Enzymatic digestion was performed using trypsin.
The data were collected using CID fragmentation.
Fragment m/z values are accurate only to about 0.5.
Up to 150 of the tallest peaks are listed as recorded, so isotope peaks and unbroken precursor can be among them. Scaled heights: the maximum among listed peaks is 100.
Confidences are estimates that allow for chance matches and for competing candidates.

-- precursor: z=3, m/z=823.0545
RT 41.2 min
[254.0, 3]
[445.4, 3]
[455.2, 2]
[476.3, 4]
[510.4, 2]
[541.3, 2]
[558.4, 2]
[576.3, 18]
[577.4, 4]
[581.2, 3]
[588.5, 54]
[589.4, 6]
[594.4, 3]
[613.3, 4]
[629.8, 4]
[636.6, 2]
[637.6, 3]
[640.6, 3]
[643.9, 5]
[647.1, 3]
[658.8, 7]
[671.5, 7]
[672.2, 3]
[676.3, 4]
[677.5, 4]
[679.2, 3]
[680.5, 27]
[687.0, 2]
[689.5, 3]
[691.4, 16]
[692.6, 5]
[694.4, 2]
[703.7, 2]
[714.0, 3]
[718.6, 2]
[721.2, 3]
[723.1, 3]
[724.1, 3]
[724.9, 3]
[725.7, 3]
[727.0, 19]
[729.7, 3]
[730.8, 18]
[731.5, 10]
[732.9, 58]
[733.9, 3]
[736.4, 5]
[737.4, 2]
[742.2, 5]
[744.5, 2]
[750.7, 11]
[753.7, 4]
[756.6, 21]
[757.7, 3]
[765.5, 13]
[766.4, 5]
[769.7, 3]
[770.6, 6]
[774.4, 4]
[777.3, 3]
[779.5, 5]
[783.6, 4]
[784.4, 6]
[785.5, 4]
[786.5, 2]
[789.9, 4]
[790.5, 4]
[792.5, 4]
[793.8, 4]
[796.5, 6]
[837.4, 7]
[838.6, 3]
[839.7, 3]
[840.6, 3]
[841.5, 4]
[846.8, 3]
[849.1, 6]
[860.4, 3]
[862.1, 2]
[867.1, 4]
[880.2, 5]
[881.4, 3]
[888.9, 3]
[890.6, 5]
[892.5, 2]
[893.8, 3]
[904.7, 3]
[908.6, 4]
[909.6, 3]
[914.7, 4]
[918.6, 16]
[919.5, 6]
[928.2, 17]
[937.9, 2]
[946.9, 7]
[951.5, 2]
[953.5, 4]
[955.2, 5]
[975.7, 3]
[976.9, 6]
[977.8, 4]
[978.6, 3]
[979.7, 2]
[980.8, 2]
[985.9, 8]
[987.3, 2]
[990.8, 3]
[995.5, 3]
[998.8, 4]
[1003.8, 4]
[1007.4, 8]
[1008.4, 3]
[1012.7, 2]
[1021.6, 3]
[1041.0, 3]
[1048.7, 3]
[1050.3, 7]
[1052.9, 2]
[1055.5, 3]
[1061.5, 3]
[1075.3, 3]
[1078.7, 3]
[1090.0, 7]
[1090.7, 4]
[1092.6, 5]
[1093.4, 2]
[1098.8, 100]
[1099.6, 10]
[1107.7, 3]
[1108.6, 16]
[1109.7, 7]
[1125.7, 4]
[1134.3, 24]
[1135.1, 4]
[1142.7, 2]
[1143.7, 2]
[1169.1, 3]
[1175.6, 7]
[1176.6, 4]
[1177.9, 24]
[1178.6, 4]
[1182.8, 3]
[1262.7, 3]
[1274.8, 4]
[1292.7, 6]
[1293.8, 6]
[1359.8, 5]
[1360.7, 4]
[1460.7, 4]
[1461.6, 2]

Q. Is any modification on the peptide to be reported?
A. Yes, it bears carbamidomethylation on C15.

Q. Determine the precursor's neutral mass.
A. The value is 2466.142 Da, the product of (m/z − 1.00728) and 3.

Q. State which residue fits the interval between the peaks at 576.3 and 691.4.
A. They sit 115.1 apart, and that matches aspartate (D) (residue mass 115.0).

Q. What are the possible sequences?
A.
1. ISAPEDGTHVTPSPC(cam)VQDSSLNR	firm, 98%

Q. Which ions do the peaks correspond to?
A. 576.3 -> y5, 577.4 -> y5 isotope, 588.5 -> y10++, 680.5 -> y12++, 691.4 -> y6, 692.6 -> y6 isotope, 730.8 -> y13++, 732.9 -> y20+++, 750.7 -> y21-H2O+++, 756.6 -> y21+++, 918.6 -> y8, 919.5 -> y8 isotope, 928.2 -> y17++, 1098.8 -> y20++, 1108.6 -> b11, 1109.7 -> b11 isotope, 1134.3 -> y21++, 1175.6 -> y10, 1176.6 -> y10 isotope, 1177.9 -> y22++, 1262.7 -> y11, 1292.7 -> b13, 1460.7 -> y13, 1461.6 -> y13 isotope

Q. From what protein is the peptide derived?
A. TRIO and F-actin-binding protein (Triobp, Q99KW3, Mus musculus), residues 339 to 361.

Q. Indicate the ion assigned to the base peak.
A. m/z 1098.8 is y20++: the last 20 residues (PEDGTHVTPSPCVQDSSLNR), charge 2+.